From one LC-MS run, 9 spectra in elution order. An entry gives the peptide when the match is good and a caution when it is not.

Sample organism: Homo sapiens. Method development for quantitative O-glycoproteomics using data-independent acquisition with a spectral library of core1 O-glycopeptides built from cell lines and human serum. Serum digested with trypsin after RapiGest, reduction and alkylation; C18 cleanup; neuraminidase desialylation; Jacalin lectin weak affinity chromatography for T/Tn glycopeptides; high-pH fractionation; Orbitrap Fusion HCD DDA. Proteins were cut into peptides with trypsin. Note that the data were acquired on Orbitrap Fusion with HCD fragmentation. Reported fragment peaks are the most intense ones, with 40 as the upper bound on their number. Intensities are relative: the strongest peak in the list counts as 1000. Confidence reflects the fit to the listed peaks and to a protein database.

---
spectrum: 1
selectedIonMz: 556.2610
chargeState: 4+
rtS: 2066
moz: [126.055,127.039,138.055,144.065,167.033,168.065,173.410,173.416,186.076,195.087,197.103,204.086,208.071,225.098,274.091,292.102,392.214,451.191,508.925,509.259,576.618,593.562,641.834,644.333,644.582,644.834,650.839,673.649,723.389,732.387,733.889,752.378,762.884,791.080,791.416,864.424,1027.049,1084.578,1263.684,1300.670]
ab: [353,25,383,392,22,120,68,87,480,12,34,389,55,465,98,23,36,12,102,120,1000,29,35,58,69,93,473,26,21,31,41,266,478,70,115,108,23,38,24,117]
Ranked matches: no confident match

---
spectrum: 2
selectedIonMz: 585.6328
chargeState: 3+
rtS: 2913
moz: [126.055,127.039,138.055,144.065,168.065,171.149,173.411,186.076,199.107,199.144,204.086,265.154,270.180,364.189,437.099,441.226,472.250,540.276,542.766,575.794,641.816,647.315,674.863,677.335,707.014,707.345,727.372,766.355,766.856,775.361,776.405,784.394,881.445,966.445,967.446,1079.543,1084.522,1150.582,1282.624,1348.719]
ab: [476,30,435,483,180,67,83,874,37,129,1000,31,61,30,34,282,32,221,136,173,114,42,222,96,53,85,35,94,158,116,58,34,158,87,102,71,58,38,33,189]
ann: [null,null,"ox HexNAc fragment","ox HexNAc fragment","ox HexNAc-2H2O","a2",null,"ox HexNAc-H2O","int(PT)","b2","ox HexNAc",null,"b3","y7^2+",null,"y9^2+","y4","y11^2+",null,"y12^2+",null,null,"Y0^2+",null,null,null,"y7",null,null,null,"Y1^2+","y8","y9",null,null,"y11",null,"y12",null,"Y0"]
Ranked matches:
- VVAPTPGPGTPAER with O-linked sugar of composition HexNAc2 (+406.159 Da) (unlocalised) (fairly high)

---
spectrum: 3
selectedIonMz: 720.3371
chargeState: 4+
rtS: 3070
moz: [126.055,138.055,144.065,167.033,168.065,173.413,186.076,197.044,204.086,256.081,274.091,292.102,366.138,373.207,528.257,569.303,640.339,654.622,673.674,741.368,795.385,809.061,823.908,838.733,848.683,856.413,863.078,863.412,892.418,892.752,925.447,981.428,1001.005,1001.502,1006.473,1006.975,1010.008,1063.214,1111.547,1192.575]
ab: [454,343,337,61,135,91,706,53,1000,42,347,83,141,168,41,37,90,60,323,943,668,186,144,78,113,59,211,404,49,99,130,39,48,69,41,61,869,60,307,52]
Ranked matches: no confident match

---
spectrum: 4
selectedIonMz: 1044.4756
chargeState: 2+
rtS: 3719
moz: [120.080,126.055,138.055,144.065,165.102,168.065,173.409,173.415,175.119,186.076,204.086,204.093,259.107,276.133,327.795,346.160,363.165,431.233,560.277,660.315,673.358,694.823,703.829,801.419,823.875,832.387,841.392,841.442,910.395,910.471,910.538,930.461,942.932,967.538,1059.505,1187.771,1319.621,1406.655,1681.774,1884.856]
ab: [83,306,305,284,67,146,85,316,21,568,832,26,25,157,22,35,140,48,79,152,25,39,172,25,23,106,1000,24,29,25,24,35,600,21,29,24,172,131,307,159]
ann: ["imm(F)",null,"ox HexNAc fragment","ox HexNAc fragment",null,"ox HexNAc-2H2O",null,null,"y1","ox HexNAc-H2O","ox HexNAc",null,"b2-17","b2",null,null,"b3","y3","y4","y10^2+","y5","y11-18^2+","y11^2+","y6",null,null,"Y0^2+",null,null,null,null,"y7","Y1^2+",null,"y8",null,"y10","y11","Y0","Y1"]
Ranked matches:
- FQS[Glycan:O-HexNAc2]PYEEQLEQQR (fairly high)
Modifications: O-linked sugar of composition HexNAc2 on S3 | Error: +1.7 ppm | Bonds covered: 9 of 12

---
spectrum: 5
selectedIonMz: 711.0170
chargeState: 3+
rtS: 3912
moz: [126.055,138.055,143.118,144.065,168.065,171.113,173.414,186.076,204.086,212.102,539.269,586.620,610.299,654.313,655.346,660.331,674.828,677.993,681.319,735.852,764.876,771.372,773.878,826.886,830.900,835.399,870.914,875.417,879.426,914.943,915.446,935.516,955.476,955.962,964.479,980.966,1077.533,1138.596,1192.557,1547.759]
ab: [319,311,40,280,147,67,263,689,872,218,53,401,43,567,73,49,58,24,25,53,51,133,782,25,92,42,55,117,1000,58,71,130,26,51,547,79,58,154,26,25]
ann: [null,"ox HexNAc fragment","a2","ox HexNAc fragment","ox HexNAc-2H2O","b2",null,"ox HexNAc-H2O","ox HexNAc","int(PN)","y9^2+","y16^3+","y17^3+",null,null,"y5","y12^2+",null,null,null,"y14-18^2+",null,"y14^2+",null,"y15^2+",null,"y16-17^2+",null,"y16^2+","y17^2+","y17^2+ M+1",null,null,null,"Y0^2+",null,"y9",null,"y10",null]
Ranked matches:
- VAPNPTGVDSAMKEEVQR with O-linked sugar of composition HexNAc1 (+203.079 Da) (unlocalised) (fairly high)

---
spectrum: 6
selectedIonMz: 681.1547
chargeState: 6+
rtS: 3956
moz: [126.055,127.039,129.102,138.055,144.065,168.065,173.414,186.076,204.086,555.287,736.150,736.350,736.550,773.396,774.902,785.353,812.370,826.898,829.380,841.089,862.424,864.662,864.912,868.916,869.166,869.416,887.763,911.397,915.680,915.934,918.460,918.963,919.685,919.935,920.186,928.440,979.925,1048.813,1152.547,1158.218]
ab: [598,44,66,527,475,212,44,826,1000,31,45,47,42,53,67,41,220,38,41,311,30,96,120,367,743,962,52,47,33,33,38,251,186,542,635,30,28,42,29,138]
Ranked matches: no peptide assigned

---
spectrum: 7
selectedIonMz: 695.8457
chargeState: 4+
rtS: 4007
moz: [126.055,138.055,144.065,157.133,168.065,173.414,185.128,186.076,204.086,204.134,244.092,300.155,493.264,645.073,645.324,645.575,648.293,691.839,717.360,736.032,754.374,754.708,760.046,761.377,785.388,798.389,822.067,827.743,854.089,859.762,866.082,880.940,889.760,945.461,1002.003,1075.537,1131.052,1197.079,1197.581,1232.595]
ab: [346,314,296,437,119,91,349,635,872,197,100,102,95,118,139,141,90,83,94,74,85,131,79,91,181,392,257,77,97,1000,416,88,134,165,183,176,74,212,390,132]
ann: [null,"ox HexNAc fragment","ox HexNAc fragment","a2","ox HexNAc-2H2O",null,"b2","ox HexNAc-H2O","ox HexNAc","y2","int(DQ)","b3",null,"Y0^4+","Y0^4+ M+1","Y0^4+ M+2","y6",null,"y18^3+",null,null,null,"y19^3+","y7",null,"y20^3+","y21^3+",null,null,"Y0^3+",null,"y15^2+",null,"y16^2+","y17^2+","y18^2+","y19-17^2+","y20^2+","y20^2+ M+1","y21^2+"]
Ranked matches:
- LADQFLEEQKQETQKIQSNDGK plus O-linked sugar of composition HexNAc1 (+203.079 Da), site not determined (fairly high)

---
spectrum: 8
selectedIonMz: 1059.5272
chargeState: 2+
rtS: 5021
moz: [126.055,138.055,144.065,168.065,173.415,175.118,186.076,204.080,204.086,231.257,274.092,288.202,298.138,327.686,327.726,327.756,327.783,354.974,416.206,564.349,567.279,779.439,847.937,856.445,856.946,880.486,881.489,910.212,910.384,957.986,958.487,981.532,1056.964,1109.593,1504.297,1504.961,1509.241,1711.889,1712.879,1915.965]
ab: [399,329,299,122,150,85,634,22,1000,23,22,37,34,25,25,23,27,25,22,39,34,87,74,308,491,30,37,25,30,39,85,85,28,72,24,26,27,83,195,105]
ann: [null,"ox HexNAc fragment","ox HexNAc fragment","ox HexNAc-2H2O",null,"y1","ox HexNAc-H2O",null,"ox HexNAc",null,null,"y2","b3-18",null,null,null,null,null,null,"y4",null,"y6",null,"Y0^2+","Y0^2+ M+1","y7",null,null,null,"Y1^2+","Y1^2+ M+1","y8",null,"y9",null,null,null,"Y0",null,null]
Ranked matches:
- ESVSSLQTTSQYLIR with O-linked sugar of composition HexNAc2 (+406.159 Da) (unlocalised) (fairly high)

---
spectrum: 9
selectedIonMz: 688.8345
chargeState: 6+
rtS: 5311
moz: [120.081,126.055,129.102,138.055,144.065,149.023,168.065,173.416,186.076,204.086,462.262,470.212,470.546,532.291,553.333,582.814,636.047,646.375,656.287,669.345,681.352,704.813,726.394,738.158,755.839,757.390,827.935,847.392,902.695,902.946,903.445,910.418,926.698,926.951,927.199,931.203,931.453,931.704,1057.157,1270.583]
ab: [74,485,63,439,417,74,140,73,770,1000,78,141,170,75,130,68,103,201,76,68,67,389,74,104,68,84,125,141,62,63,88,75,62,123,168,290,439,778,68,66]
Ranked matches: none found